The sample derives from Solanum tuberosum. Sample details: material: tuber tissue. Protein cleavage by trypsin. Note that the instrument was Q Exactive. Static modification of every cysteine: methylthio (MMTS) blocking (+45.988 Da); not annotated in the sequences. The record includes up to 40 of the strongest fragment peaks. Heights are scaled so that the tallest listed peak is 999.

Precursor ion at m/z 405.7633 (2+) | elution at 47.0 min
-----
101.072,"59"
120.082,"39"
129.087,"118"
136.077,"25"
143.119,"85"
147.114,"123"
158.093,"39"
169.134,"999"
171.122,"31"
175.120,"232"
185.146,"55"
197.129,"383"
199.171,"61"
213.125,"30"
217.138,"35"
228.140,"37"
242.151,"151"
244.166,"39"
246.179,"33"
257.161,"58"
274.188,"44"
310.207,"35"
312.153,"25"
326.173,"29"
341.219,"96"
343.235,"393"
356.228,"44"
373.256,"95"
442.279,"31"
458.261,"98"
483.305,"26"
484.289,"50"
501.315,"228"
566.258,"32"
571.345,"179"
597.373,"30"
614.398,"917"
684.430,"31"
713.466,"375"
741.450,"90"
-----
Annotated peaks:
* 101.072 = imm(Q)
* 158.093 = y1-NH3
* 169.134 = a2
* 175.120 = y1
* 197.129 = b2
* 242.151 = LQ internal
* 257.161 = y2-NH3
* 274.188 = y2
* 341.219 = VLQ internal
* 356.228 = y3-NH3
* 373.256 = y3
* 483.305 = y4-H2O
* 484.289 = y4-NH3
* 501.315 = y4
* 597.373 = y5-NH3
* 614.398 = y5
* 713.466 = y6
Potential peptides: {"PVLQVVR": "almost certain, 99%"}
Molecular formula: C37H67N11O9 | Precursor error: -0.3 ppm | Backbone bonds with an ion: 6 of 6 | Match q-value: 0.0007 | Observed mass: 809.512 Da